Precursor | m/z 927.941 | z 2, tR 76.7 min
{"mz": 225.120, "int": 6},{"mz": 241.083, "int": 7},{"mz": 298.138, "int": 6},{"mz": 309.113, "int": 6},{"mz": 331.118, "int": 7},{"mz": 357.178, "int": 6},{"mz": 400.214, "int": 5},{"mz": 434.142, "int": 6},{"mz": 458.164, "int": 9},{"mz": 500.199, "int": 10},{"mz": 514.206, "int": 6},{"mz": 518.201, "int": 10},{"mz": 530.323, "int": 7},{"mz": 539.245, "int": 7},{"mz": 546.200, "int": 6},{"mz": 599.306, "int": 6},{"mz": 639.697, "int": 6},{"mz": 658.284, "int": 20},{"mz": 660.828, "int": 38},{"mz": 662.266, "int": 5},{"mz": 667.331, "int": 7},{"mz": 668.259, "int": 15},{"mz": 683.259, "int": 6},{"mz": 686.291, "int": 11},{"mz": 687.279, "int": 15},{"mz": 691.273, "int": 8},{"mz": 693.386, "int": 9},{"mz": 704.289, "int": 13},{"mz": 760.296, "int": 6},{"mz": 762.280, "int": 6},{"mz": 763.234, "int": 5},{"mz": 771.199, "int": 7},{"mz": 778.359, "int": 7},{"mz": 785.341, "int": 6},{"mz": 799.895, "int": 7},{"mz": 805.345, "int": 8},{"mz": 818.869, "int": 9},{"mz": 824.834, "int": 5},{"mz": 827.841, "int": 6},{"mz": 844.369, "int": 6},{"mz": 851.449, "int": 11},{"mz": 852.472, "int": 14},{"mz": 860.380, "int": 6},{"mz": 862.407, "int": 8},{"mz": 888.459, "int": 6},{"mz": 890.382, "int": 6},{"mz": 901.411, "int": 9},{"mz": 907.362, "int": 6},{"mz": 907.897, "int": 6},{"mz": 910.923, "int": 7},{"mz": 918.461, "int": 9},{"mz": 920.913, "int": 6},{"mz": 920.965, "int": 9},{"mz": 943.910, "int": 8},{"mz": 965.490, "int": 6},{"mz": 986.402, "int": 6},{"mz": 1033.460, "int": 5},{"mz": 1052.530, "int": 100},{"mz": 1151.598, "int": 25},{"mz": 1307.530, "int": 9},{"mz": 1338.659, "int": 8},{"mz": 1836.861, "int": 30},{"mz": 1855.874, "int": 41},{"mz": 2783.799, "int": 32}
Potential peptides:
1. SIDDSWVSNGTYLELR (fairly high, 90%)
Modified residues: none
Chemical formula: C81H123N21O29
Calculated monoisotopic mass: 1853.8796 Da
Bond coverage: 7 of 15
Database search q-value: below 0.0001
Neutral mass: 1853.867 Da
Explained peaks:
| m/z | ion |
|---|---|
| 298.138 | b3-H2O |
| 400.214 | y3-NH3 |
| 500.199 | b5-H2O |
| 518.201 | b5 |
| 530.323 | y4 |
| 660.828 | y11-NH3++ |
| 693.386 | y5 |
| 704.289 | b6 |
| 785.341 | b7-H2O |
| 818.869 | y14-H2O++ |
| 851.449 | y7 |
| 890.382 | b8 |
| 965.490 | y8 |
| 986.402 | b9-H2O |
| 1052.530 | y9 |
| 1151.598 | y10 |
| 1307.530 | b12-H2O |

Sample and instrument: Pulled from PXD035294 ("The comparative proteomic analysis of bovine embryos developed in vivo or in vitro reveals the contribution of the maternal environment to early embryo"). The sample originates from Bos taurus. Protease for the digest: trypsin. For these measurements the instrument was timsTOF.